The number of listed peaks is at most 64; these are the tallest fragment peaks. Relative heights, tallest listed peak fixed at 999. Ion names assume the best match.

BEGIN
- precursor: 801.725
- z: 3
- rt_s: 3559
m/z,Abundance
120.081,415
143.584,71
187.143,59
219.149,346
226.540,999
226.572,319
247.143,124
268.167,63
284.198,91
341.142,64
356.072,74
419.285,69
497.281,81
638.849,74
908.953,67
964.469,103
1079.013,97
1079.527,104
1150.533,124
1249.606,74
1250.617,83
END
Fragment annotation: {"964.469": "y9", "1150.533": "y11", "1249.606": "y12", "908.953": "y17 2+", "1079.013": "y21 2+", "247.143": "b2", "219.149": "a2", "268.167": "int(PAV)", "284.198": "int(AVI)", "120.081": "F immonium", "1250.617": "y12 13C"}
Putative peptide: FVDGPAVISMHVGEATTGQTTER, about even

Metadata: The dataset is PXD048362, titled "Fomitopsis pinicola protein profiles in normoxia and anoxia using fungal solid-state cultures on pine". Biological source: Fomitopsis pinicola. Proteins were subjected to digestion with trypsin. Mass spectrometer used: Orbitrap Exploris 480.